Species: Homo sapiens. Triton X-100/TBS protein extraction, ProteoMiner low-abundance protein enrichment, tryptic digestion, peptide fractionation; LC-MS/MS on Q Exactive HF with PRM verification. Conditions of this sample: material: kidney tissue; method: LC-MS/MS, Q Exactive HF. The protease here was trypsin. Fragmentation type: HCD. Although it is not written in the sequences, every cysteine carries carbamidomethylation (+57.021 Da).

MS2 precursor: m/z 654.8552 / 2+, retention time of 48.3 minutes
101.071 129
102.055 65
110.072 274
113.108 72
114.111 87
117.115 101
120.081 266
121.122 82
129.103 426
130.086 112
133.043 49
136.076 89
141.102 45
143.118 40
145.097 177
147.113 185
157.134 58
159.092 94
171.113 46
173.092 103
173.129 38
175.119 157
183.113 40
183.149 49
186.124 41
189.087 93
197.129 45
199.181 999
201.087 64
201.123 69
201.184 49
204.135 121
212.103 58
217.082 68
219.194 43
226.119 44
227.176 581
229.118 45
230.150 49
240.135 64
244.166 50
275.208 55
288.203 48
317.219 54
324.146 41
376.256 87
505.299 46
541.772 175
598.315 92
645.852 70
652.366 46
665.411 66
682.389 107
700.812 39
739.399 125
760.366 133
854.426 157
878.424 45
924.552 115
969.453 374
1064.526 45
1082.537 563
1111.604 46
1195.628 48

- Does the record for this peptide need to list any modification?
  No modifications to list.

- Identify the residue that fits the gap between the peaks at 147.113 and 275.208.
  Difference 128.095, in line with lysine (K) (residue mass 128.095).

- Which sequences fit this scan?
  LLLDDSFETKK
Estimated confidence: firm, 99%

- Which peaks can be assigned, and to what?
  a2 (199.181), b2 (227.176), y9 (1082.537), y1-H2O (129.103), y8 (969.453), immonium F (120.081), y1 (147.113), y9²⁺ (541.772), y7 (854.426), y6 (739.399), y1-NH3 (130.086), y10²⁺ (598.315), y3 (376.256), parent-H2O²⁺ (645.852), LD-CO internal (201.123), immonium E (102.055), y2 (275.208), TK internal (230.150), y10 (1195.628), y5 (652.366), y4 (505.299), LD internal (229.118), y9-H2O (1064.526)

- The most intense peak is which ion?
  The peak at m/z 199.181 belongs to a2, i.e. the first 2 residues (LL), charge 1+, minus CO.

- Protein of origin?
  Phosphatidylinositol 4-phosphate 3-kinase C2 domain-containing subunit alpha (PIK3C2A, O00443), residues 103 to 113.

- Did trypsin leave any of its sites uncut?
  It contains 1, located after K10.